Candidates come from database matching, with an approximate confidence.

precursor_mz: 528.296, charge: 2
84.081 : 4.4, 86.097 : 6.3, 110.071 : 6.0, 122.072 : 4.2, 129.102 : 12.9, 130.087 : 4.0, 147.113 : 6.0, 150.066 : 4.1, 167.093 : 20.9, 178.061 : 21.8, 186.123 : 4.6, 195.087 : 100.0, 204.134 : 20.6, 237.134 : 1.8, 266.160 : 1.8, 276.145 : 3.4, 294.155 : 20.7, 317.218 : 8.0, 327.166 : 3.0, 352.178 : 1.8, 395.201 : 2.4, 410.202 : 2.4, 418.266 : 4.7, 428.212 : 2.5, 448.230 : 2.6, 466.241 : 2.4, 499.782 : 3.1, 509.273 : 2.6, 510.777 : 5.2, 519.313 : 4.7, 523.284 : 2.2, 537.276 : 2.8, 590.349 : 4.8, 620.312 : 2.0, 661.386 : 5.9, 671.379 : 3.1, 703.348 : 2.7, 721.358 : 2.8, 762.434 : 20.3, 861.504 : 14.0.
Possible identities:
1) GHVTAATTLGK (confidence 0.99)
Mods: none; Theoretical neutral mass: 1054.5771 Da; Explained intensity: 84%; Bond coverage: 10 of 10; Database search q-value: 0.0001; Protein's organism: Aspergillus brasiliensis; Order not shown by the fragments: none
Interpreted peaks: Imm-K-NH3 (84.081); Imm-L/I (86.097); Imm-H (110.071); y1-H2O+ (129.102); y1-NH3+ (130.087); y1+ (147.113); a2+ (167.093); y2-H2O+ (186.123); b2+ (195.087); y2+ (204.134); int. HV (237.134); a3+ (266.160); b3-H2O+ (276.145); b3+ (294.155); y3+ (317.218); b4+ (395.201); y4+ (418.266); b5-H2O+ (448.230); b5+ (466.241); y10++ (499.782); y5+ (519.313); b6+ (537.276); y6+ (590.349); b7-H2O+ (620.312); y7+ (661.386); b8-H2O+ (721.358); y8+ (762.434); y9+ (861.504)

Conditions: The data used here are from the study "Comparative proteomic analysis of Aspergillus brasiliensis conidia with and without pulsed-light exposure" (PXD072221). The sample under study is from Aspergillus brasiliensis CBS 101740. Recorded for this sample: strain: CBS 101740; material: conidia; treatment: untreated control; dose: 0 J/cm2. Digestion: trypsin. Measurements were performed with Q Exactive HF as the instrument.